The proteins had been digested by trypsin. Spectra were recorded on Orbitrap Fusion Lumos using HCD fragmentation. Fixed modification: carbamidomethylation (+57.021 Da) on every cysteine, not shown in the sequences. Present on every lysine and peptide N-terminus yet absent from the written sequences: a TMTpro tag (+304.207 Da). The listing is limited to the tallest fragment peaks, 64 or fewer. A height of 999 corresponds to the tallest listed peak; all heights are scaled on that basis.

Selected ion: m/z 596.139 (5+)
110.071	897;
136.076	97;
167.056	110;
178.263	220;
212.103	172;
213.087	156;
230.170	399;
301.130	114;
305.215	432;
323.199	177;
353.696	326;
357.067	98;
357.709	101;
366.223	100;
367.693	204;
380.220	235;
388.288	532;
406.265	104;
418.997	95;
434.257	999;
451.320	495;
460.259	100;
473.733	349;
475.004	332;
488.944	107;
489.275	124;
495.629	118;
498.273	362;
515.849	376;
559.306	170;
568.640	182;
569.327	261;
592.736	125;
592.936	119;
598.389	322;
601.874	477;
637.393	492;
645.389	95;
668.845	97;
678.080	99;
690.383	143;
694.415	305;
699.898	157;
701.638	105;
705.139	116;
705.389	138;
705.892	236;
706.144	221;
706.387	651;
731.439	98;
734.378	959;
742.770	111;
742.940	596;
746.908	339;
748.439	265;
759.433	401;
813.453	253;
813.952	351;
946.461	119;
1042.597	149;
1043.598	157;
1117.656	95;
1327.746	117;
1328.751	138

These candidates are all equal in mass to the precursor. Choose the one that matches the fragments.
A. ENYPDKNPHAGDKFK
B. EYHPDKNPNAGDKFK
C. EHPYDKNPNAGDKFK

Best fit: B
Ion matches (b and y): 7 for A, 18 for B and 15 for C.

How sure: 99%
Fragment annotation: 110.071 -> immonium H, 136.076 -> immonium Y, 212.103 -> int. NP, 213.087 -> int. PD, 301.130 -> int. YH, 305.215 -> tag ion, 367.693 -> b3 2+, 406.265 -> a1, 434.257 -> b1, 451.320 -> y1, 460.259 -> b6 3+, 473.733 -> b5 2+, 495.629 -> y8 3+, 498.273 -> b7 3+, 515.849 -> y3 2+, 568.640 -> b9 3+, 569.327 -> a2, 592.736 -> parent-NH3 5+, 592.936 -> parent-NH3 5+ 13C, 598.389 -> y2, 601.874 -> y5 2+, 637.393 -> y6 2+, 645.389 -> int. PDK, 694.415 -> y7 2+, 706.387 -> a3, 734.378 -> b3, 742.940 -> y8 2+, 746.908 -> b7 2+, 748.439 -> y12 3+, 759.433 -> int. PDKN, 946.461 -> b5